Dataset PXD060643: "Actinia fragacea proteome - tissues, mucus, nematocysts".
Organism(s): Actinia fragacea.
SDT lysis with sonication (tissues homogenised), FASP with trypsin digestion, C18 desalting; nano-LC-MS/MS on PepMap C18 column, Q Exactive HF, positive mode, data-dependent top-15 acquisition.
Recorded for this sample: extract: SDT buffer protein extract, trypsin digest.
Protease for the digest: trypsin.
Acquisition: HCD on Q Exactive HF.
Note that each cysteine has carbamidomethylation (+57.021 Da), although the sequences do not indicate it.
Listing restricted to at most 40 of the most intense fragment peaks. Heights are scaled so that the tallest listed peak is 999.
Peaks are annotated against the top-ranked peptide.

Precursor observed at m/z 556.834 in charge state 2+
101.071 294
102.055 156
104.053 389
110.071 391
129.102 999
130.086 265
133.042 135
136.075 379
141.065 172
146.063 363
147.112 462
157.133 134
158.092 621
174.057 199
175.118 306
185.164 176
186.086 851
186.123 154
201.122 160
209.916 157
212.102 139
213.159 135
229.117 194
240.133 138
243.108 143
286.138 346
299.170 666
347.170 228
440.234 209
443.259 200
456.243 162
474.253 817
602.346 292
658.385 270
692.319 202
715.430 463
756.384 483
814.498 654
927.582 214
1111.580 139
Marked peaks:
147.112  y1 +K
474.253  y4 +PTE
602.346  y5 +K
715.430  y6 +I
814.498  y7 +V
927.582  y8 +I
186.086  b2 +NA
299.170  b3 +I
129.102  y1-18
130.086  y1-17
456.243  y4-18
158.092  a2
185.164  internal IV-28
213.159  internal IV
102.055  E immonium
Sequences that fit:
#1 NAIVIKPTEK [very high, 99%]
Molecular formula: C50H89N13O15
Calculated mass: 1111.6601 Da
Bond coverage: 6 of 9
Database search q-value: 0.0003
Order not shown by the fragments: N1-A2, P7-E9